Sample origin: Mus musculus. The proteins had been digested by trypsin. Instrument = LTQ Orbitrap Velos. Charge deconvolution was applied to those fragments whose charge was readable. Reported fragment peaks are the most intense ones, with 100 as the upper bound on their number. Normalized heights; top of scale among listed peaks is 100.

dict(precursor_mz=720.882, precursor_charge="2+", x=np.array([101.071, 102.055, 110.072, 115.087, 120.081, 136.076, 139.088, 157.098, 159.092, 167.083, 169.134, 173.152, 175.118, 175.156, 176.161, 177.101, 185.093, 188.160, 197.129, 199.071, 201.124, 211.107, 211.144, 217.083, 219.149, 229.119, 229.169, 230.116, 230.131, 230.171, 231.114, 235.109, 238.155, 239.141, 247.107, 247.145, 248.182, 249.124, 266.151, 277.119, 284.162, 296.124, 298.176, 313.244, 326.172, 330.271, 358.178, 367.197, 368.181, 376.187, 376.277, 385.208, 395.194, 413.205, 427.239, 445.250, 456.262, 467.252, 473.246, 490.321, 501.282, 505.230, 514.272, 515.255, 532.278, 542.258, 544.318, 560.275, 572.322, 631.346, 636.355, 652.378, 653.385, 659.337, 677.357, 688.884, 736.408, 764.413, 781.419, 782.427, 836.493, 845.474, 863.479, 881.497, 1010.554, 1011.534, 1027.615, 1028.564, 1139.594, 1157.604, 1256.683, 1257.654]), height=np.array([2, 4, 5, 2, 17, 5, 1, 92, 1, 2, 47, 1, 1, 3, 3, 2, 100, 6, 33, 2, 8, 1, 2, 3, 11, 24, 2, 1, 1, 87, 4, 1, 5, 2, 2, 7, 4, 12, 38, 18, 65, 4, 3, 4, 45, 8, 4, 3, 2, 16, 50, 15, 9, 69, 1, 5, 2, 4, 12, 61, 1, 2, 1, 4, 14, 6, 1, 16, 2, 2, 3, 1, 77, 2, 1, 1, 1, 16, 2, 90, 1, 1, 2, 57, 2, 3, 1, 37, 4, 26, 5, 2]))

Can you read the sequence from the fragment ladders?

The uncharged mass of the precursor at m/z 720.882 (2+) is 1439.749 Da.

From a start of water plus a proton (19.018), the y ions read from the C-terminal end:
y1 376.277: +357.259 = K(+229.16)
y2 490.321: +114.044 = N
y3 653.385: +163.064 = Y
y4 782.427: +129.042 = E
y5 881.497: +99.070 = V
y6 1028.564: +147.067 = F
y7 1157.604: +129.040 = E
y8 1256.683: +99.079 = V
Step from the final y ion to the whole peptide (MH+): 184.07 = possibly P + S (order not shown)

b ladder, read from the N-terminal end, beginning with a proton (1.007):
b2 185.093: +184.086 = possibly P + S (order not shown)
b3 284.162: +99.069 = V
b4 413.205: +129.043 = E
b5 560.275: +147.070 = F
b6 659.337: +99.062 = V

What the steps support is [184.086 Da]VEFVEYNK(+229.16); they leave the rest open.

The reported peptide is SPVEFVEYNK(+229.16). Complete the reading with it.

184.086 Da is SP, whose residues add up to 184.085.
Peptide mass: 1439.750 Da (calculated).

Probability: 0.99
Annotation:
376.277 → y1
490.321 → y2
653.385 → y3
782.427 → y4
881.497 → y5
1028.564 → y6
1157.604 → y7
1256.683 → y8
185.093 → b2
284.162 → b3
413.205 → b4
560.275 → b5
659.337 → b6
636.355 → y3-NH3
764.413 → y4-H2O
863.479 → y5-H2O
1010.554 → y6-H2O
1011.534 → y6-NH3
1139.594 → y7-H2O
167.083 → b2-H2O
266.151 → b3-H2O
395.194 → b4-H2O
542.258 → b5-H2O
157.098 → a2
385.208 → a4
532.278 → a5
631.346 → a6
169.134 → int(PV-CO)
197.129 → int(PV)
201.124 → int(VE-CO)
211.107 → int(VE-H2O)
219.149 → int(FV-CO)
229.119 → int(VE)
247.145 → int(FV)
249.124 → int(EF-CO)
277.119 → int(EF)
326.172 → int(PVE)
358.178 → int(VEF-H2O)
376.187 → int(VEF)
505.230 → int(EFVE)
102.055 → immonium E
120.081 → immonium F
136.076 → immonium Y
230.171 → cleaved tag